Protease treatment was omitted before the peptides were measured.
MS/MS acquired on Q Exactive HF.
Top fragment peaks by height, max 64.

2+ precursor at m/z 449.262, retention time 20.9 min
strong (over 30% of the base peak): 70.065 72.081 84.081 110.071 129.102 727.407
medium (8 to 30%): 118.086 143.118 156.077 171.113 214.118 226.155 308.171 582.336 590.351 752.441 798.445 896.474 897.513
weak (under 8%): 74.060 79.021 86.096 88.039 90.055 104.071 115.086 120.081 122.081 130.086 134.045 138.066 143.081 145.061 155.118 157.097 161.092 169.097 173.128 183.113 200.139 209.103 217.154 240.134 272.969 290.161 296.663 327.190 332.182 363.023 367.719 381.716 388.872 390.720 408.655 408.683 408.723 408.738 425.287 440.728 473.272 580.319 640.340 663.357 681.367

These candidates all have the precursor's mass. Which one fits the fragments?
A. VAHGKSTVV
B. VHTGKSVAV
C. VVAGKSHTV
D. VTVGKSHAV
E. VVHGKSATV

Choice A, VAHGKSTVV. Matching b and y ions: 10 for A, 3 for B, 3 for C, 3 for D and 3 for E.

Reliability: 0.99
Matched peaks: y1 at 118.086; y2 at 217.154; y6 at 590.351; y7 at 727.407; y8 at 798.445; b2 at 171.113; b3 at 308.171; b6 at 580.319; b7 at 681.367; b8++ at 390.720; b3-H2O at 290.161; b7-H2O at 663.357; b7-H2O++ at 332.182; b8-H2O++ at 381.716; a2 at 143.118; precursor at 897.513; Imm-V at 72.081; Imm-T at 74.060; Imm-K-NH3 at 84.081; Imm-H at 110.071